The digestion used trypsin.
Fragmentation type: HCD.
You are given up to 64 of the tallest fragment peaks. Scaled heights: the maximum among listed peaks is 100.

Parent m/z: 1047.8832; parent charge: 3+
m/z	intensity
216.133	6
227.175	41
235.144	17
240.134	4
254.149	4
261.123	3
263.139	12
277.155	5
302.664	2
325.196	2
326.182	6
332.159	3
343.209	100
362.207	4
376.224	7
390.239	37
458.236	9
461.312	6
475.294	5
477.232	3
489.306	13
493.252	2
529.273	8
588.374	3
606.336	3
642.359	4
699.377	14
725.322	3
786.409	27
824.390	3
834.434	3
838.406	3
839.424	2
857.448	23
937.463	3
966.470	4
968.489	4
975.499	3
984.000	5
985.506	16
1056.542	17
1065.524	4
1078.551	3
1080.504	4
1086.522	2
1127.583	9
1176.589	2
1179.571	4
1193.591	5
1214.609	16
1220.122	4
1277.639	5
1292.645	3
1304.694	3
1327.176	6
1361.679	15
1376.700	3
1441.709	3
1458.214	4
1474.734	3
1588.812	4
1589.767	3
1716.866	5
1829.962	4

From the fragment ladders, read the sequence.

The precursor, m/z 1047.8832 with charge state 3+, has neutral mass 3140.628 Da.

Start at 19.018 (water plus a proton) and follow the y series from the C-terminus:
y(n) 343.209: +324.191 = residues left unassigned
y(n) 458.236: +115.027 = D
y(n) 529.273: +71.037 = A
y(n) 642.359: +113.086 = L/I
y(n) 699.377: +57.018 = G
y(n) 786.409: +87.032 = S
y(n) 857.448: +71.039 = A
y(n) 985.506: +128.058 = Q
y(n) 1056.542: +71.036 = A
y(n) 1127.583: +71.041 = A
y(n) 1214.609: +87.026 = S
y(n) 1361.679: +147.070 = F
y(n) 1588.812: +227.133 = perhaps A + R, or L/I + N, or Q + V (order unknown)
y(n) 1716.866: +128.054 = Q
y(n) 1829.962: +113.096 = L/I
Beyond the last y ion, up to the whole peptide (MH+): 1311.67 = residues left unassigned

b ladder (N-terminus first), start = proton (1.007):
b2 227.175: +226.168 = a gap consistent with L/I + L/I
b3 390.239: +163.064 = Y
b4 489.306: +99.067 = V
b5 588.374: +99.068 = V

Between the cleavages of b 588.374 and y 1829.962, by the precursor mass: 724.31 = residues left unassigned

These singly charged ions give only part of the sequence: <226.168>YVV<724.31>LQ<227.133>FSAAQASGLAD<324.191>. I and L are not distinguished.

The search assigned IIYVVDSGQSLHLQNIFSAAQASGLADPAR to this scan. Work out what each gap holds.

226.168 = II (calculated 226.168)
724.31 = DSGQSLH (calculated 724.314)
227.133 = NI (calculated 227.127)
324.191 = PAR (calculated 324.191)
The whole peptide comes to 3140.625 Da, against 3140.628 measured.

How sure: near certain, 99%
Peak identities: 343.21 y3, 227.18 b2, 390.24 b3, 786.41 y8, 857.45 y9, 1056.54 y11, 235.14 int YV-CO, 985.51 y10, 1214.61 y13, 1361.68 y14, 699.38 y7, 489.31 b4, 263.14 int YV, 1127.58 y12, 458.24 y4, 529.27 y5, 376.22 int IYV, 461.31 a4, 1327.18 y26(2+), 326.18 y3-NH3, 277.16 int IY, 475.29 int IYVV, 1277.64 y25(2+), 984.00 y19(2+), 1716.87 y17, 362.21 int YVV, 1588.81 y16, 642.36 y6, 968.49 y10-NH3, 1220.12 y24(2+), 1829.96 y18, 477.23 int YVVD, 588.37 b5, 834.43 b15(2+), 1376.70 y27(2+), 493.25 y10(2+), 325.20 y3-H2O